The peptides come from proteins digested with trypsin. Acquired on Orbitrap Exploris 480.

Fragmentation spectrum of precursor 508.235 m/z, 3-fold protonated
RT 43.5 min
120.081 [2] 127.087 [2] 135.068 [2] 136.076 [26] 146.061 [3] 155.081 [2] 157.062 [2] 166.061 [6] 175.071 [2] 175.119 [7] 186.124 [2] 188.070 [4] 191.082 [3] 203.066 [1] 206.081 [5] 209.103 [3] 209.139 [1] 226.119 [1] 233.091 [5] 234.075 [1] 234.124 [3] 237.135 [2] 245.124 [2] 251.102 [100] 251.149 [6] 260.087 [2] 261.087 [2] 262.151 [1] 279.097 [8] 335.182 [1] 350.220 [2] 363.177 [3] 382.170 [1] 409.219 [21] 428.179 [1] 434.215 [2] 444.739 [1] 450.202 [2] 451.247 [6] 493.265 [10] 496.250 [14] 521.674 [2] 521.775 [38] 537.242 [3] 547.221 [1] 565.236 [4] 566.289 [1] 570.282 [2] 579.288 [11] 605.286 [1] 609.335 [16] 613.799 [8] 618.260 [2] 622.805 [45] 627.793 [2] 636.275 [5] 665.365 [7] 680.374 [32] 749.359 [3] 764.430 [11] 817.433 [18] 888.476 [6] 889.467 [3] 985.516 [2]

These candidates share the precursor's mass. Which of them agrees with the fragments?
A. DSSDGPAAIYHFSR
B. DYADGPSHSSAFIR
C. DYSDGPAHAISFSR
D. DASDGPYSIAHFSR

Choice C (DYSDGPAHAISFSR).

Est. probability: 99%
Interpreted peaks: 175.119: y_1, 262.151: y_2, 409.219: y_3, 496.250: y_4, 609.335: y_5, 680.374: y_6, 817.433: y_7, 888.476: y_8, 444.739: y_8(2+), 985.516: y_9, 493.265: y_9(2+), 521.775: y_10(2+), 579.288: y_11(2+), 622.805: y_12(2+), 279.097: b_2, 245.124: y_2-NH3, 570.282: y_11-H2O(2+), 613.799: y_12-H2O(2+), 261.087: b_2-H2O, 251.102: a_2, 127.087: int GP-CO, 155.081: int GP, 175.071: int SD-CO, 203.066: int SD, 209.103: int AH, 226.119: int GPA, 260.087: int SDG, 363.177: int GPAH, 120.081: imm F, 136.076: imm Y